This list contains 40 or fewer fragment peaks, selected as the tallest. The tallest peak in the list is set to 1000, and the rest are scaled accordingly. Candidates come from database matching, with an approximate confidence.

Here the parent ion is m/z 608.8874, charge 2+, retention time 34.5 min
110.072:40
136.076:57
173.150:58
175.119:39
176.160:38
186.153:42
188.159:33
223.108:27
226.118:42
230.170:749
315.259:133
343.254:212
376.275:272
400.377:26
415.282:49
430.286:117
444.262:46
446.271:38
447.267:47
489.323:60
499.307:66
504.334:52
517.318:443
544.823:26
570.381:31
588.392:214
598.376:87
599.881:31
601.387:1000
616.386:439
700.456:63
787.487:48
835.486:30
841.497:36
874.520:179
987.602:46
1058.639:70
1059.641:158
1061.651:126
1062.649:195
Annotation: 376.275 -> y1, 504.334 -> y2, 601.387 -> y3, 700.456 -> y4, 787.487 -> y5, 874.520 -> y6, 343.254 -> b1, 430.286 -> b2, 517.318 -> b3, 616.386 -> b4, 841.497 -> b6, 499.307 -> b3-H2O, 598.376 -> b4-H2O, 315.259 -> a1, 489.323 -> a3, 588.392 -> a4, 599.881 -> precursor-H2O 2+, 226.118 -> internal PQ, 230.170 -> cleaved tag
Best hit: (+229.16)-LSSVPQK(+229.16) (99%)
Molecular formula: C49[13C]8H99N11[15N]2O15 | Explained intensity: 78% | Backbone bonds with an ion: 6 of 6 | From protein: Autophagy related 2B (Atg2b, F1MAF8) | Measured neutral mass: 1215.760 Da | Order not shown by the fragments: none

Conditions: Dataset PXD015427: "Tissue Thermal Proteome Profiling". Source species: Rattus norvegicus. The digest was prepared with trypsin. MS2 spectra: HCD, acquired on Q Exactive.